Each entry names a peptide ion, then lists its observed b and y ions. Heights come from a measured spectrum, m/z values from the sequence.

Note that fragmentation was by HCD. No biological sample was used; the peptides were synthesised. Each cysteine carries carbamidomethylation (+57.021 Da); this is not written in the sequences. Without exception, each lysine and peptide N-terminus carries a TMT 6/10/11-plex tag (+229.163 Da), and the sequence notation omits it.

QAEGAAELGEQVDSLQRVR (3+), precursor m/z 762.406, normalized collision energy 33
1. (175.119 340) "y1"
2. (215.648 20) "y3²⁺"
3. (274.187 90) "y2"
4. (279.677 10) "y4²⁺"
5. (336.219 30) "y5²⁺"
6. (358.229 280) "b1"
7. (379.735 999) "y6²⁺"
8. (429.266 130) "b2"
9. (437.249 30) "y7²⁺"
10. (486.783 40) "y8²⁺"
11. (550.812 130) "y9²⁺"
12. (558.308 180) "b3"
13. (615.330 240) "b4"
14. (643.844 60) "y11²⁺"
15. (671.431 20) "y5"
16. (686.367 450) "b5"
17. (700.386 200) "y12²⁺"
18. (757.404 529) "b6"
19. (758.463 260) "y6"
20. (764.908 20) "y13²⁺"
21. (800.426 40) "y14²⁺"
22. (835.945 20) "y15²⁺"
23. (864.455 170) "y16²⁺"
24. (873.490 70) "y7"
25. (886.447 759) "b7"
26. (928.977 60) "y17²⁺"
27. (964.495 190) "y18²⁺"
28. (972.559 40) "y8"
29. (999.531 150) "b8"
30. (1006.516 90) "b17²⁺"
31. (1056.050 120) "b18²⁺"
32. (1056.552 250) "b9"
33. (1100.617 30) "y9"
34. (1185.595 150) "b10"
35. (1229.660 10) "y10"
36. (1286.681 60) "y11"
37. (1313.653 40) "b11"
38. (1399.765 20) "y12"
39. (1412.722 10) "b12"
40. (1527.749 140) "b13"

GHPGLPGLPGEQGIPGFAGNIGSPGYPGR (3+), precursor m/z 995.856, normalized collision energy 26
1. (175.119 10) "y1"
2. (232.140 10) "y2"
3. (329.193 250) "y3"
4. (346.208 30) "b5²⁺"
5. (423.245 70) "b7²⁺"
6. (424.251 190) "b2"
7. (479.787 160) "b8²⁺"
8. (492.257 20) "y4"
9. (549.278 10) "y5"
10. (556.824 20) "b10²⁺"
11. (578.325 20) "b4"
12. (621.346 100) "b11²⁺"
13. (646.331 220) "y6"
14. (685.375 160) "b12²⁺"
15. (691.409 320) "b5"
16. (713.886 999) "b13²⁺"
17. (723.860 839) "y15²⁺"
18. (733.363 40) "y7"
19. (770.428 909) "b14²⁺"
20. (780.402 30) "y16²⁺"
21. (790.384 170) "y8"
22. (818.954 10) "b15²⁺"
23. (845.483 30) "b7"
24. (847.465 30) "b16²⁺"
25. (903.468 40) "y9"
26. (920.999 40) "b17²⁺"
27. (956.518 40) "b18²⁺"
28. (958.567 360) "b8"
29. (1014.500 110) "y21²⁺"
30. (1017.511 20) "y10"
31. (1042.050 20) "b20²⁺"
32. (1074.533 80) "y11"
33. (1098.592 40) "b21²⁺"
34. (1127.103 10) "b22²⁺"
35. (1145.570 60) "y12"
36. (1148.079 40) "y24²⁺"
37. (1170.619 30) "b23²⁺"
38. (1241.684 30) "b11"
39. (1281.659 10) "y27²⁺"
40. (1292.638 10) "y13"
41. (1329.187 10) "b26²⁺"
42. (1349.660 20) "y14"
43. (1369.743 10) "b12"
44. (1426.764 10) "b13"
45. (1446.712 539) "y15"
46. (1539.848 140) "b14"
47. (1616.818 10) "y17"

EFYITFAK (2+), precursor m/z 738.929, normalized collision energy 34
1. (359.213 999) "b1"
2. (376.276 579) "y1"
3. (447.313 529) "y2"
4. (506.281 649) "b2"
5. (594.381 450) "y3"
6. (669.345 889) "b3"
7. (695.429 969) "y4"
8. (782.429 569) "b4"
9. (808.513 410) "y5"
10. (883.476 280) "b5"
11. (971.576 270) "y6"
12. (1030.545 110) "b6"
13. (1101.582 150) "b7"
14. (1118.645 290) "y7"